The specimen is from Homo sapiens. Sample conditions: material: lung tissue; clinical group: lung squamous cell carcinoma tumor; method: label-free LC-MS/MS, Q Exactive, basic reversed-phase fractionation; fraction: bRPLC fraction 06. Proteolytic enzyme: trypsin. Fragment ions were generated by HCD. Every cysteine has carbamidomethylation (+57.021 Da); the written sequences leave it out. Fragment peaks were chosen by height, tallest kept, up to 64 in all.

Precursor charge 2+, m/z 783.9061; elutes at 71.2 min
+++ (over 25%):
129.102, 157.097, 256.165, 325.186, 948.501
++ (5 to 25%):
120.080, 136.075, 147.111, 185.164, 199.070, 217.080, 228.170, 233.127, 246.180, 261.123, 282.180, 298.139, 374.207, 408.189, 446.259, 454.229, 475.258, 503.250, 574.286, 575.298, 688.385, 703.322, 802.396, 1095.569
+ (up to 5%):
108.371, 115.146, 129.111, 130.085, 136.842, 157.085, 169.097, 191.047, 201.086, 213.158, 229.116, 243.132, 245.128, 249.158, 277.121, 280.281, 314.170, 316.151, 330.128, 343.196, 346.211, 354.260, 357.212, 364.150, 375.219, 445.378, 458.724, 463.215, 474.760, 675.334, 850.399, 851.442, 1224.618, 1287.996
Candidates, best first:
  [+43.0058]-LVSEFPYIEAEVK - 0.99
Chemical formula: C73H111N15O23; Intensity explained: 88%; Species: Homo sapiens; Residues the ladder does not order: none
Fragment matches:
120.080 → immonium F
129.102 → a1
130.085 → y1-NH3
136.075 → immonium Y
147.111 → y1
157.097 → b1
199.070 → int(SE-H2O)
201.086 → int(EA)
217.080 → int(SE)
228.170 → a2
229.116 → int(EV)
233.127 → int(PY-CO)
243.132 → int(IE)
245.128 → int(FP)
246.180 → y2
256.165 → b2
261.123 → int(PY)
298.139 → int(VSE-H2O)
314.170 → int(IEA)
316.151 → int(VSE)
325.186 → b3-H2O
330.128 → int(EAE)
343.196 → b3
357.212 → y3-H2O
364.150 → int(SEF)
374.207 → int(PYI)
375.219 → y3
408.189 → int(FPY)
446.259 → y4
454.229 → b4-H2O
463.215 → int(VSEF)
474.760 → y8++
503.250 → int(PYIE)
574.286 → int(PYIEA)
575.298 → y5
688.385 → y6
703.322 → int(PYIEAE)
851.442 → y7
948.501 → y8
1095.569 → y9
1224.618 → y10